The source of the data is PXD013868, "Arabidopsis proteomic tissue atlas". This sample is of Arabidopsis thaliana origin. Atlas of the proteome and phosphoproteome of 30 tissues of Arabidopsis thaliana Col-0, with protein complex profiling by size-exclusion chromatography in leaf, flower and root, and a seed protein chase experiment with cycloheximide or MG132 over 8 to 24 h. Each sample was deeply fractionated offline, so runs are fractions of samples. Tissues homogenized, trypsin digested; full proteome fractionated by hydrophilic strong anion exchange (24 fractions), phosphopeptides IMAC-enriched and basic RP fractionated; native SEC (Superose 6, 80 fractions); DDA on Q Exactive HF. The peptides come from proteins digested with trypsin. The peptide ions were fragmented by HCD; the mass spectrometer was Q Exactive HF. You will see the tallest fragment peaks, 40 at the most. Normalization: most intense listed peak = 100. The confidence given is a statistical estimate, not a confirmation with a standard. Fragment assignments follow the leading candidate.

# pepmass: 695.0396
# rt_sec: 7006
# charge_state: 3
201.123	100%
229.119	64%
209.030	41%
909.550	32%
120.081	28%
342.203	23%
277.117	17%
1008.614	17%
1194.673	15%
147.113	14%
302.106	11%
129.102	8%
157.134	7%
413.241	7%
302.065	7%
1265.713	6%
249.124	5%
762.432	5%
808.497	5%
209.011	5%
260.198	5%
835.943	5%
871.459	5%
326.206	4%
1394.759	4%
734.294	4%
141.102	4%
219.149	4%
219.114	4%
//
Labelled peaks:
147.113: y1+
260.198: y2+
808.497: y7+
909.550: y8+
1008.614: y9+
1194.673: y11+
1265.713: y12+
1394.759: y13+
835.943: y15++
871.459: y16++
229.119: b2+
342.203: b3+
413.241: b4+
129.102: y1-H2O+
201.123: a2+
219.114: internal-AF
249.124: internal-FE-CO
277.117: internal-FE
120.081: F immonium
Peptide: DILAFEEAGEVTIANHLLK, probability 0.99
Modified residues: none | Monoisotopic mass: 2082.0997 Da | Mass error: -1.3 ppm | Backbone bonds with an ion: 11 of 18 | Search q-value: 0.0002 | Neutral mass: 2082.097 Da